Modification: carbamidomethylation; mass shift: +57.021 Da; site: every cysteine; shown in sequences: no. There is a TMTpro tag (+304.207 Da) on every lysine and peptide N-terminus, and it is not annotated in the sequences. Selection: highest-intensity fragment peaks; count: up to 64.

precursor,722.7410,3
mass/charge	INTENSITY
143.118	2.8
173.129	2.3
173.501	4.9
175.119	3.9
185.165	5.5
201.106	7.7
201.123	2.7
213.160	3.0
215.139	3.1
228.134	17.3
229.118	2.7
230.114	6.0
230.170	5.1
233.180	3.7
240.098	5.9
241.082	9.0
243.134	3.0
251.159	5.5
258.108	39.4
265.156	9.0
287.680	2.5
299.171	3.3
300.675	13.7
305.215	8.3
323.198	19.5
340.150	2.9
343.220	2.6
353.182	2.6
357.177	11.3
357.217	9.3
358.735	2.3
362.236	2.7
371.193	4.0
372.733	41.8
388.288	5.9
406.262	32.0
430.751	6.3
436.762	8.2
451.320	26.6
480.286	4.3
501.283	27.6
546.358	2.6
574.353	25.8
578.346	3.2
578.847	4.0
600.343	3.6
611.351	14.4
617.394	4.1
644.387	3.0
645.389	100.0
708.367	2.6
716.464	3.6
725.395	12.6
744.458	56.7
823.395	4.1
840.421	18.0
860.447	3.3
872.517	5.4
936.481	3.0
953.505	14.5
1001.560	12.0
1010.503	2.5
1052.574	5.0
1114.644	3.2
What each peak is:
451.32 y1
611.35 y2
725.40 y3
840.42 y4
953.51 y5
1052.57 y6
406.26 b1
574.35 b3
645.39 b4
744.46 b5
872.52 b6
1001.56 b7
1114.64 b8
708.37 y3-NH3
823.40 y4-NH3
936.48 y5-NH3
546.36 a3
617.39 a4
716.46 a5
185.17 int(LV-CO)
201.12 int(LD-CO)
213.16 int(LV)
215.14 int(EL-CO)
228.13 int(VQ)
229.12 int(LD)
230.11 int(QE-CO)
240.10 int(QE-H2O)
243.13 int(EL)
258.11 int(QE)
299.17 int(AVQ)
353.18 int(QEL-H2O)
357.18 int(VQE)
371.19 int(QEL)
305.22 intact tag
Peptide matches:
- TPAAVQELVLDNCK (0.99)
Calculated monoisotopic mass: 2165.2011 Da; Precursor mass error: +0.0 ppm; Share of listed intensity explained: 68%; Bond coverage: 12 of 13; From protein: Acidic leucine-rich nuclear phosphoprotein 32 family member B (Anp32b, Q9EST6); Protein positions: 15-28; Species: Rattus norvegicus; Observed mass: 2165.201 Da; Order not shown by the fragments: P2-A3

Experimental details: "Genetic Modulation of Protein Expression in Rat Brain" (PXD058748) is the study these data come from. The sample was obtained from Rattus norvegicus. Conditions of this sample: material: whole brain. The protease used was trypsin. Instrument: Orbitrap Fusion (fragmentation by HCD).